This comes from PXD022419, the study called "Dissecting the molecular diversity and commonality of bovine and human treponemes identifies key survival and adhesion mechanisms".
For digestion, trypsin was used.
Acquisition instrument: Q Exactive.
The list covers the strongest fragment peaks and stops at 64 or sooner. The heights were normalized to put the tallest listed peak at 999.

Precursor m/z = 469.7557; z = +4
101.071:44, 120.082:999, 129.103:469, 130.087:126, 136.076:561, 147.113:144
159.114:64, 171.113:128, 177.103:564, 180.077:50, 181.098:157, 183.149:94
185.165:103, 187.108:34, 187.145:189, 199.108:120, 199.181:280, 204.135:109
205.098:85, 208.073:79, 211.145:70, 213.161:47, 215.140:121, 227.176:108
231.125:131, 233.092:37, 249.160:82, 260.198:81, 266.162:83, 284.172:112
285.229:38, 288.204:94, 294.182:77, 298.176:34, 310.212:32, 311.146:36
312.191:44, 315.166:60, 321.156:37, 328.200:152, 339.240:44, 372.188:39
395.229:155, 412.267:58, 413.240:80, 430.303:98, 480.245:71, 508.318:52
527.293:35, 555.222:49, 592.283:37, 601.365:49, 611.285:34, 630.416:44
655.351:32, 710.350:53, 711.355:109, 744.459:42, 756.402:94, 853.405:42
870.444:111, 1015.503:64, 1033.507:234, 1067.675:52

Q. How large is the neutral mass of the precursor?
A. With 1.00728 as the proton mass, (m/z − 1.00728) × 4 = 1874.994 Da.

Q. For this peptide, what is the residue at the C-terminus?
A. Lysine, symbol K.

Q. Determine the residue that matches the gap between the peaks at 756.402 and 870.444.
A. Between the peaks lies a gap of 114.042, matching asparagine (N), for which the residue mass is 114.043.

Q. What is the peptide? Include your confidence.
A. GFPTLTIIYNTQDKHK (very high)

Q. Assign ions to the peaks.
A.
120.08 → imm(F)
177.10 → a2
136.08 → imm(Y)
129.10 → y1-H2O
199.18 → int. II-CO
1033.51 → y8
187.15 → int. TL-CO
181.10 → int. PT-H2O
147.11 → y1
171.11 → int. PT-CO
130.09 → y1-NH3
215.14 → int. TL
199.11 → int. PT
284.17 → y2
870.44 → y7
227.18 → int. II
756.40 → y6
205.10 → b2
266.16 → y2-H2O
413.24 → int. PTLT
294.18 → int. PTL-H2O
1015.50 → y8-H2O
412.27 → y3
101.07 → imm(Q)
312.19 → int. PTL
372.19 → int. QDK
527.29 → y4
655.35 → y5

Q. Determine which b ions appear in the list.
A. b2.

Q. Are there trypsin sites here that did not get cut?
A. The missed-cleavage count is 1, with no cut after K14.

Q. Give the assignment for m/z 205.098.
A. m/z 205.098 is b2: the first 2 residues (GF), charge 1+.